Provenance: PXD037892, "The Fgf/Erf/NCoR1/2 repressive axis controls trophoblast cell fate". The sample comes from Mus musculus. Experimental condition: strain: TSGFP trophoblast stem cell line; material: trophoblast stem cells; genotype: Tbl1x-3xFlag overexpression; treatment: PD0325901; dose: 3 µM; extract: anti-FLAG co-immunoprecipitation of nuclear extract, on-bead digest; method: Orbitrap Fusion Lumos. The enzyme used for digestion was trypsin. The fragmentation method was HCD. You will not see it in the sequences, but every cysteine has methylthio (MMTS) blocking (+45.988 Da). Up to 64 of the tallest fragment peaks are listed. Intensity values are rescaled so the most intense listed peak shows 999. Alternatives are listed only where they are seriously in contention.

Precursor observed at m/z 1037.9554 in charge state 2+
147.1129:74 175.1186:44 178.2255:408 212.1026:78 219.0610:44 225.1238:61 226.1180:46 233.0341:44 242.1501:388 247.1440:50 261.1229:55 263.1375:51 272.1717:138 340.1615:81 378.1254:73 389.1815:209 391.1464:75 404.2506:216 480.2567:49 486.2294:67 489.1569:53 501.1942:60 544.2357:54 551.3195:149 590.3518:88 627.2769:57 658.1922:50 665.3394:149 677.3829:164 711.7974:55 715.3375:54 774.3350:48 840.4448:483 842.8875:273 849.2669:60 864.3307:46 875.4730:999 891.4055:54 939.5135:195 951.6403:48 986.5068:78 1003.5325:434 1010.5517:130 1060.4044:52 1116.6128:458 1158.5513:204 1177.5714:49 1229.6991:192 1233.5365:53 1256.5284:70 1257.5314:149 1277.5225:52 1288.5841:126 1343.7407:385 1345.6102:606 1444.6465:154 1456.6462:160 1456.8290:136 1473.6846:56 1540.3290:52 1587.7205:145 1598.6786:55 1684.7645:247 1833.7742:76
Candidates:
  IQCPNQGCEAVYSSVSGLK, almost certain, 99%
Modified residues: only the fixed ones
Monoisotopic mass: 2073.8992 Da
Mass error: -1.4 ppm
Backbone bonds with an ion: 13 of 18
Order taken from the database: I1-Q2, C8-E9, S14-V15, S16-L18
Peak labels:
147.1129 74 y1
175.1186 44 unknown
178.2255 408 unknown
212.1026 78 unknown
219.0610 44 unknown
225.1238 61 b2-17
226.1180 46 unknown
233.0341 44 unknown
242.1501 388 b2
247.1440 50 unknown
261.1229 55 unknown
263.1375 51 unknown
272.1717 138 unknown
340.1615 81 internal PNQ
378.1254 73 unknown
389.1815 209 unknown
391.1464 75 b3
404.2506 216 y4
480.2567 49 unknown
486.2294 67 unknown
489.1569 53 internal QCPN
501.1942 60 unknown
544.2357 54 unknown
551.3195 149 unknown
590.3518 88 y6
627.2769 57 unknown
658.1922 50 unknown
665.3394 149 unknown
677.3829 164 y7
711.7974 55 unknown
715.3375 54 unknown
774.3350 48 unknown
840.4448 483 y8
842.8875 273 y16(2+)
849.2669 60 unknown
864.3307 46 unknown
875.4730 999 unknown
891.4055 54 unknown
939.5135 195 y9
951.6403 48 unknown
986.5068 78 unknown
1003.5325 434 unknown
1010.5517 130 y10
1060.4044 52 unknown
1116.6128 458 unknown
1158.5513 204 unknown
1177.5714 49 unknown
1229.6991 192 unknown
1233.5365 53 unknown
1256.5284 70 unknown
1257.5314 149 unknown
1277.5225 52 unknown
1288.5841 126 y12
1343.7407 385 unknown
1345.6102 606 y13
1444.6465 154 unknown
1456.6462 160 y14-17
1456.8290 136 unknown
1473.6846 56 y14
1540.3290 52 unknown
1587.7205 145 y15
1598.6786 55 unknown
1684.7645 247 y16
1833.7742 76 y17